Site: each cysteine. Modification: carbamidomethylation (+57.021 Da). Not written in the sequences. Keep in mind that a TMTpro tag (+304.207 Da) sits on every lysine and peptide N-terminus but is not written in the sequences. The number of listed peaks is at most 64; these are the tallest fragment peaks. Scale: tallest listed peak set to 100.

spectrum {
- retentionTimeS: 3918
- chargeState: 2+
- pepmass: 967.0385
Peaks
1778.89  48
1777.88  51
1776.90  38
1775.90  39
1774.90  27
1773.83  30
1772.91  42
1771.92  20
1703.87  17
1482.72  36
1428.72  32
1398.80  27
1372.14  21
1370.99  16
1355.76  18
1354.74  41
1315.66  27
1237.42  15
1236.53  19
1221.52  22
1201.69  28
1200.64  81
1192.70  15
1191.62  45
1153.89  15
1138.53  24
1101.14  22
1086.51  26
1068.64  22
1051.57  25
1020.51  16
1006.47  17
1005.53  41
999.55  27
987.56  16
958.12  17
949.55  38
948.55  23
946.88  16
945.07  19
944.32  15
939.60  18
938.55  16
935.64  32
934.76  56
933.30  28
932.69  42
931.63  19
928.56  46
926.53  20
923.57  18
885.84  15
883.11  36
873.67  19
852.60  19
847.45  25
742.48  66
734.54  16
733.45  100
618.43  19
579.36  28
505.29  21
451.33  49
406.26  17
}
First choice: TVLDNSAWYQK (99%)
PTMs: only the fixed ones
Formula: C76[13C]14H139N17[15N]4O25
Source protein: Tyrosine--tRNA ligase, mitochondrial (YARS2, Q9Y2Z4)
Organism: Homo sapiens
Cleavage: one end was not made by the enzyme
Labelled peaks: y1 +K = 451.33, y2 +Q = 579.36, y3 +Y = 742.48, y4 +W = 928.56, y5 +A = 999.55, y6 +S = 1086.51, y7 +N = 1200.64, y8 +D = 1315.66, y9 +L = 1428.72, b1 +T = 406.26, b2 +V = 505.29, b3 +L = 618.43, b4 +D = 733.45, b5 +N = 847.45, b7 +SA = 1005.53, b8 +W = 1191.62, b9 +Y = 1354.74, b10 +Q = 1482.72, y6-H2O = 1068.64, b7-H2O = 987.56, precursor-H2O 2+ = 958.12, b4 M+1 = 734.54, b7 M+1 = 1006.47, b8 M+1 = 1192.70, y7 M+1 = 1201.69, b9 M+1 = 1355.76

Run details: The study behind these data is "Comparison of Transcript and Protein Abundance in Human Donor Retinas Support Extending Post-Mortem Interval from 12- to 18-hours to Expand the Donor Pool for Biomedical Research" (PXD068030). The sample was obtained from Homo sapiens. Sample details: material: retina (macular punch inferior to fovea); mixed in multiplex: post-mortem interval 12 h and 18 h, 7 donors; fraction: high pH fraction 31% acetonitrile. Protease for the digest: trypsin. Instrument: Orbitrap Eclipse, CID. The fragment scans are low resolution (about ±0.5 m/z).